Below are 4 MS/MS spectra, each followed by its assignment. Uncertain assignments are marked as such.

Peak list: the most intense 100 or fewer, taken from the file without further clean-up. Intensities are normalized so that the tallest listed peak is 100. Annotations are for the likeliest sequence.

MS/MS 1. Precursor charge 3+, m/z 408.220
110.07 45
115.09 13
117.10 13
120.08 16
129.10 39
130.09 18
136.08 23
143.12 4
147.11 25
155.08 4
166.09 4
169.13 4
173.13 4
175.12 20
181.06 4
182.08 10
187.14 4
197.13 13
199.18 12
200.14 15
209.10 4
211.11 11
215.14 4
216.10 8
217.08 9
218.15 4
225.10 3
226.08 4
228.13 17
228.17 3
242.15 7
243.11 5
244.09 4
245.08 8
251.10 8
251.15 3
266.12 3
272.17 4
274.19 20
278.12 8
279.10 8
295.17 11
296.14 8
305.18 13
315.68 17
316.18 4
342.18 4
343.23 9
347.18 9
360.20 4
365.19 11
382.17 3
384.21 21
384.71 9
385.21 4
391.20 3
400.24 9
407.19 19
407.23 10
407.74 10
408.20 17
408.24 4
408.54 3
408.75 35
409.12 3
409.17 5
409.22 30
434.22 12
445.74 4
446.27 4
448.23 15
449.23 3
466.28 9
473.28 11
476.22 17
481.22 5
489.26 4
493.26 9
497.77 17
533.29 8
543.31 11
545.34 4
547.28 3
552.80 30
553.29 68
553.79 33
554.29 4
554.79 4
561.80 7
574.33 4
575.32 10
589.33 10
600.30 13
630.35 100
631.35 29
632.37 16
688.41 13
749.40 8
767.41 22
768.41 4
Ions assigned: 147.11 [y(1) +K], 218.15 [y(2) +A], 305.18 [y(3) +S], 434.22 [y(4) +E], 533.29 [y(5) +V], 630.35 [y(6) +P], 315.68 [y(6)(2+)], 767.41 [y(7) +H], 384.21 [y(7)(2+)], 497.77 [y(9)(2+) +NI], 561.80 [y(10)(2+) +Q], 228.13 [b(2) +VQ], 342.18 [b(3) +N], 129.10 [y(1)-H2O], 130.09 [y(1)-NH3], 209.10 [y(4)-NH3(2+)], 749.40 [y(7)-H2O], 489.26 [y(9)-NH3(2+)], 552.80 [y(10)-H2O(2+)], 553.29 [y(10)-NH3(2+)], 211.11 [b(2)-NH3], 200.14 [a(2)], 169.13 [PV-CO internal], 197.13 [PV internal], 217.08 [ES internal], 243.11 [QN internal], 251.15 [IH internal], 365.19 [NIH internal], 110.07 [imm H], 384.71 [y(7)(2+) iso1], 385.21 [y(7)(2+) iso2], 553.79 [y(10)-NH3(2+) iso1], 554.29 [y(10)-NH3(2+) iso2], 554.79 [y(10)-NH3(2+) iso3], 631.35 [y(6) iso1], 768.41 [y(7) iso1]
Leading candidate: VQNIHPVESAK picked at isotope +1, moderate, 80% / VQN(+0.98)IHPVESAK, very low, 10%
A deamidated peptide is hard to tell from a heavier isotope of the unmodified one.

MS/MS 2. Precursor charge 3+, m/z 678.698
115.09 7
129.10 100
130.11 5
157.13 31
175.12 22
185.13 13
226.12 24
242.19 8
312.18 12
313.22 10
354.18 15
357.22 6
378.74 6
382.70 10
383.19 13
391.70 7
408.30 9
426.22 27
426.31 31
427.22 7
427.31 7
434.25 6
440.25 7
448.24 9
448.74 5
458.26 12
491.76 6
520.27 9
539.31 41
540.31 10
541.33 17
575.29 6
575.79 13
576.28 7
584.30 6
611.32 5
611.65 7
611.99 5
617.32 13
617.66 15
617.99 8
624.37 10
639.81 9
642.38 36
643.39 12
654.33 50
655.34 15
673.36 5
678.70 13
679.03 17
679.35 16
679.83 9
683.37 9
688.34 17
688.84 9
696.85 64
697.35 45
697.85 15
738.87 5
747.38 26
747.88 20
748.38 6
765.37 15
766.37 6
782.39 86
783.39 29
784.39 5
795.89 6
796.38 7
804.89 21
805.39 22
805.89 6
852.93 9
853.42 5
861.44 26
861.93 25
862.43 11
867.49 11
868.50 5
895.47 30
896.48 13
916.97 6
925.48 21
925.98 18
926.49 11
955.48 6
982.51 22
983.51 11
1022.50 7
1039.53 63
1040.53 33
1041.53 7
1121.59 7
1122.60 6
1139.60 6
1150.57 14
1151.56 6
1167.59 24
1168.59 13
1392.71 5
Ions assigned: 175.12 [y(1) +R], 312.18 [y(2) +H], 426.22 [y(3) +N], 539.31 [y(4) +I], 654.33 [y(5) +D], 782.39 [y(6) +Q], 391.70 [y(6)(2+)], 895.47 [y(7) +I], 448.24 [y(7)(2+)], 982.51 [y(8) +S], 491.76 [y(8)(2+)], 1039.53 [y(9) +G], 520.27 [y(9)(2+)], 1167.59 [y(10) +Q], 584.30 [y(10)(2+)], 1392.71 [y(12) +PQ], 696.85 [y(12)(2+)], 747.38 [y(13)(2+) +T], 804.89 [y(14)(2+) +D], 861.44 [y(15)(2+) +I], 925.48 [y(16)(2+) +K], 617.32 [y(16)(3+)], 185.13 [b(2) +AL], 313.22 [b(3) +K], 426.31 [b(4) +I], 541.33 [b(5) +D], 642.38 [b(6) +T], 867.49 [b(8) +PQ], 434.25 [b(8)(2+)], 1139.60 [b(11) +QGS], 765.37 [y(6)-NH3], 382.70 [y(6)-H2O(2+)], 383.19 [y(6)-NH3(2+)], 1022.50 [y(9)-NH3], 1150.57 [y(10)-NH3], 575.29 [y(10)-H2O(2+)], 575.79 [y(10)-NH3(2+)], 639.81 [y(11)-NH3(2+)], 688.34 [y(12)-NH3(2+)], 738.87 [y(13)-NH3(2+)], 795.89 [y(14)-H2O(2+)], 796.38 [y(14)-NH3(2+)], 852.93 [y(15)-NH3(2+)], 916.97 [y(16)-NH3(2+)], 408.30 [b(4)-H2O], 624.37 [b(6)-H2O], 1121.59 [b(11)-H2O], 157.13 [a(2)], 678.70 [parent(3+)], 226.12 [PQ internal], 242.19 [LK internal], 354.18 [PQQ internal], 357.22 [KID internal], 458.26 [KIDT internal], 611.32 [PQQGSI internal], 427.22 [y(3) iso1], 427.31 [b(4) iso1], 448.74 [y(7)(2+) iso1], 540.31 [y(4) iso1], 576.28 [y(10)-NH3(2+) iso1], 617.66 [y(16)(3+) iso1], 617.99 [y(16)(3+) iso2], 643.39 [b(6) iso1], 655.34 [y(5) iso1], 679.03 [parent(3+) iso1], 688.84 [y(12)-NH3(2+) iso1], 697.35 [y(12)(2+) iso1], 697.85 [y(12)(2+) iso2], 747.88 [y(13)(2+) iso1], 748.38 [y(13)(2+) iso2], 766.37 [y(6)-NH3 iso1], 783.39 [y(6) iso1], 805.39 [y(14)(2+) iso1], 805.89 [y(14)(2+) iso2], 861.93 [y(15)(2+) iso1], 862.43 [y(15)(2+) iso2], 868.50 [b(8) iso1], 896.48 [y(7) iso1], 925.98 [y(16)(2+) iso1], 926.49 [y(16)(2+) iso2], 983.51 [y(8) iso1], 1040.53 [y(9) iso1], 1041.53 [y(9) iso2], 1122.60 [b(11)-H2O iso1], 1168.59 [y(10) iso1]
Leading candidate: ALKIDTPQQGSIQDINHR, very high, 99%

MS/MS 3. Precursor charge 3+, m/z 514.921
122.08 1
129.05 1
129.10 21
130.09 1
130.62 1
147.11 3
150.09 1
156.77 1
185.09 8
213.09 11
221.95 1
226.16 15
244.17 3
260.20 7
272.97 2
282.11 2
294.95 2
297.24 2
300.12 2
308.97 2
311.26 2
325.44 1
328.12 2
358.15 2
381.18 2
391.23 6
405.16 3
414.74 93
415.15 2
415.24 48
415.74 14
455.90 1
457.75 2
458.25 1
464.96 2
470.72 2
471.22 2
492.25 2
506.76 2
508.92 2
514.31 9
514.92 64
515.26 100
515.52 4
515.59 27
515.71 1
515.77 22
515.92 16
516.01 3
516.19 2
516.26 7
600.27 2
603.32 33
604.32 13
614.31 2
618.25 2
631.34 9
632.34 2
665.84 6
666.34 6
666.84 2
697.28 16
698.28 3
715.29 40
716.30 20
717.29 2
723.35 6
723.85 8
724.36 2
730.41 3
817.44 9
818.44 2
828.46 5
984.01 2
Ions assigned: 147.11 [y(1) +K], 244.17 [y(2) +P], 391.23 [y(3) +F], 603.32 [y(5) +PD], 828.46 [y(7) +PK], 414.74 [y(7)(2+)], 665.84 [y(12)(2+)], 723.35 [y(13)(2+) +D], 213.09 [b(2) +PD], 328.12 [b(3) +D], 415.15 [b(4) +S], 600.27 [b(6) +GK], 715.29 [b(7) +D], 358.15 [b(7)(2+)], 470.72 [b(9)(2+) +PK], 129.10 [y(1)-H2O], 130.09 [y(1)-NH3], 226.16 [y(2)-H2O], 697.28 [b(7)-H2O], 185.09 [a(2)], 300.12 [a(3)], 508.92 [parent-H2O(3+)], 514.92 [parent(3+)], 415.24 [y(7)(2+) iso1], 415.74 [y(7)(2+) iso2], 471.22 [b(9)(2+) iso1], 515.26 [parent(3+) iso1], 515.59 [parent(3+) iso2], 515.92 [parent(3+) iso3], 604.32 [y(5) iso1], 666.34 [y(12)(2+) iso1], 666.84 [y(12)(2+) iso2], 698.28 [b(7)-H2O iso1], 716.30 [b(7) iso1], 723.85 [y(13)(2+) iso1], 724.36 [y(13)(2+) iso2]
Leading candidate: PDDSGKDPKPDFPK, very high, 99%

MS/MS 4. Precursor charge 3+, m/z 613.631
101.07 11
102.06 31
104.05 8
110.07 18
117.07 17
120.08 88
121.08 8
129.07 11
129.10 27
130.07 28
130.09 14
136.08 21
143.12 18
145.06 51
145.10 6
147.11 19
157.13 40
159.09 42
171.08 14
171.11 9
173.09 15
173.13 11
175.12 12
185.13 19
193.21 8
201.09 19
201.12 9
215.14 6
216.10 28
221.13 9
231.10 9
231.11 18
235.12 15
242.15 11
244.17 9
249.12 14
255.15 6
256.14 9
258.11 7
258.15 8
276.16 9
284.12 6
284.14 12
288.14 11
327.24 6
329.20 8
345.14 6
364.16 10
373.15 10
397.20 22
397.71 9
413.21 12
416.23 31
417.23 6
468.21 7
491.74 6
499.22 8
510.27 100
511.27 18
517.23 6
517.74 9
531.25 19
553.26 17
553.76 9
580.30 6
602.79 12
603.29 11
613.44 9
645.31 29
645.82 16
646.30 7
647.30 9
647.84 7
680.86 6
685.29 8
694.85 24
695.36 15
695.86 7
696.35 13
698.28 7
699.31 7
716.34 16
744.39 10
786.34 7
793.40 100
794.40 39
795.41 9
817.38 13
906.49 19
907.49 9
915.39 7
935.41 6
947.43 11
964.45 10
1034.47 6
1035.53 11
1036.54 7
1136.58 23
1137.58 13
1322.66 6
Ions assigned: 147.11 [y(1) +K], 276.16 [y(2) +E], 413.21 [y(3) +H], 510.27 [y(4) +P], 696.35 [y(5) +W], 793.40 [y(6) +P], 397.20 [y(6)(2+)], 906.49 [y(7) +L], 1035.53 [y(8) +E], 1136.58 [y(9) +T], 1322.66 [y(10) +W], 145.06 [b(2) +SG], 216.10 [b(3) +A], 345.14 [b(4) +Q(+0.98)], 517.23 [b(6) +AT], 129.10 [y(1)-H2O], 130.09 [y(1)-NH3], 258.15 [y(2)-H2O], 499.22 [b(6)-H2O], 685.29 [b(7)-H2O], 786.34 [b(8)-H2O], 915.39 [b(9)-H2O], 117.07 [a(2)], 258.11 [GAQ(+0.98) internal], 364.16 [PHE internal], 647.30 [PWPHE internal], 102.06 [imm E], 110.07 [imm H], 159.09 [imm W], 397.71 [y(6)(2+) iso1], 511.27 [y(4) iso1], 794.40 [y(6) iso1], 795.41 [y(6) iso2], 907.49 [y(7) iso1], 1036.54 [y(8) iso1], 1137.58 [y(9) iso1]
Leading candidate: SGAQ(+0.98)ATWTELPWPHEK, very high, 99%

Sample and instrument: Organism of origin: Homo sapiens. The protease used was trypsin. The experiment used HCD for fragmentation.